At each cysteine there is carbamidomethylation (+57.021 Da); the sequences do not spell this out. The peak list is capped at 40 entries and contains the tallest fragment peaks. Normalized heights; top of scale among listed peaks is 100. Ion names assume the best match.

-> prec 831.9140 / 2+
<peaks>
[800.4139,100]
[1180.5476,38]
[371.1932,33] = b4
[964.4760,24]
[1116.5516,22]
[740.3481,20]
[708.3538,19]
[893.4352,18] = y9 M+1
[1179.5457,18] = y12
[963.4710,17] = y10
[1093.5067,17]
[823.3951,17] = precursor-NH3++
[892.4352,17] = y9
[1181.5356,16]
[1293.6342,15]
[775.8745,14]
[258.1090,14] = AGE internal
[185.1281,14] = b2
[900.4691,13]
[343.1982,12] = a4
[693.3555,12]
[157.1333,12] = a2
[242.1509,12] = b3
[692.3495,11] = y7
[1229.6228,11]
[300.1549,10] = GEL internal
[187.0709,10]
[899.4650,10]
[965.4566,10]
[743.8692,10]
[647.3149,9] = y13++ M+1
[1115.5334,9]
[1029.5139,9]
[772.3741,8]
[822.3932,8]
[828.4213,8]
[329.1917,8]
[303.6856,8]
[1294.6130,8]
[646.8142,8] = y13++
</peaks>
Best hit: LAGELSEAAEGRGGAM[Oxidation]K 90%
Modifications: oxidation on M16 | Calculated mass: 1661.8043 Da | Error: +5.5 ppm | Intensity explained: 34% | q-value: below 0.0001 | Order not fixed by the main ion series: L1-A2, S6-E7, A9-E10, G11-K17

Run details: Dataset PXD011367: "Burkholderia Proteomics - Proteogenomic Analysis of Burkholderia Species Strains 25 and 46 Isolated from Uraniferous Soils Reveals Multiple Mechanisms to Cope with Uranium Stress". The sample was obtained from Burkholderia sp. H5.7(2011). Sample conditions: strain: SRS-46; genome: SAMN08567954; material: cells; treatment: untreated (no uranium); dose: 0 µM uranium; time: 1 day; medium: 4 M medium with 0.04% yeast extract. Proteins were proteolysed with trypsin. The experiment used Q Exactive as its mass spectrometer.